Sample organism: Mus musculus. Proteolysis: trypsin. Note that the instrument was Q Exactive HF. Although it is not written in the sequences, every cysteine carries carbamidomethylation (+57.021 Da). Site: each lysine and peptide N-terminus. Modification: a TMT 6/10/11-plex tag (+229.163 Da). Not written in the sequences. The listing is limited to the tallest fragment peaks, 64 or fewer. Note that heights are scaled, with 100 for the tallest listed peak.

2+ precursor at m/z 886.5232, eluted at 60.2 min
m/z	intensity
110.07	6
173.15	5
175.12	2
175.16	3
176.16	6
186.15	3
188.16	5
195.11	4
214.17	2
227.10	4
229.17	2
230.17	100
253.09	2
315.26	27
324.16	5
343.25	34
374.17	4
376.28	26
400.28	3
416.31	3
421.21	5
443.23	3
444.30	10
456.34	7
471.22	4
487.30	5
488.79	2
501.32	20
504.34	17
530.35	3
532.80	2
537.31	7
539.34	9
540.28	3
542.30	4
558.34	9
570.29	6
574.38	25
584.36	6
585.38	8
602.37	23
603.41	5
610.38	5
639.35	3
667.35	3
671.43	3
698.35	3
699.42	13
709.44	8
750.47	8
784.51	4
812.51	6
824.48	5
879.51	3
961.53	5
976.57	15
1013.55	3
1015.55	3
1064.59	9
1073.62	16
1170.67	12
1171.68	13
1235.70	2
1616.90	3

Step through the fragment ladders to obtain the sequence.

The precursor at m/z 886.5232, charge 2+, has a neutral mass of 1771.032 Da.

Reading from the C-terminal end, the y series starts at water plus a proton (19.018):
y1 376.28: +357.26 = K(+229.16)
y2 504.34: +128.06 = Q
y3 603.41: +99.07 = V
y4 750.47: +147.06 = F
y5 879.51: +129.04 = E
y6 976.57: +97.06 = P
y7 1073.62: +97.05 = P
y8 1170.67: +97.05 = P
Remainder from the last y ion to MH+: 601.37 = a gap, not read here

b series, N-terminal residue first, counted from a proton (1.007):
b1 343.25: +342.24 = L/I with the terminal +229.16
b2 444.30: +101.05 = T
b3 501.32: +57.02 = G
b4 602.37: +101.05 = T
b5 699.42: +97.05 = P

Sequence matched: ITGTPPPEFVQK (theoretical mass 1771.029 Da). These steps cannot tell L from I.

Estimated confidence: secure
Annotation: 376.28: y1, 504.34: y2, 603.41: y3, 750.47: y4, 879.51: y5, 976.57: y6, 488.79: y6++, 1073.62: y7, 537.31: y7++, 1170.67: y8, 343.25: b1, 444.30: b2, 501.32: b3, 602.37: b4, 699.42: b5, 487.30: y2-NH3, 584.36: b4-H2O, 315.26: a1, 416.31: a2, 574.38: a4, 671.43: a5, 195.11: internal-PP, 227.10: internal-PE, 324.16: internal-PPE, 374.17: internal-PEF, 421.21: internal-PPPE, 471.22: internal-PPEF, 570.29: internal-PPEFV, 667.35: internal-PPPEFV, 698.35: internal-PPEFVQ, 230.17: tag ion, 1171.68: y8 13C
Likely co-fragmented peptide: IIENLHDVAYK (2+, m/z 887.02): 456.34: b2, 539.34: y2, 585.38: b3, 610.38: y3, 709.44: y4, 812.51: b5, 824.48: y5, 961.53: y6, 1064.59: b7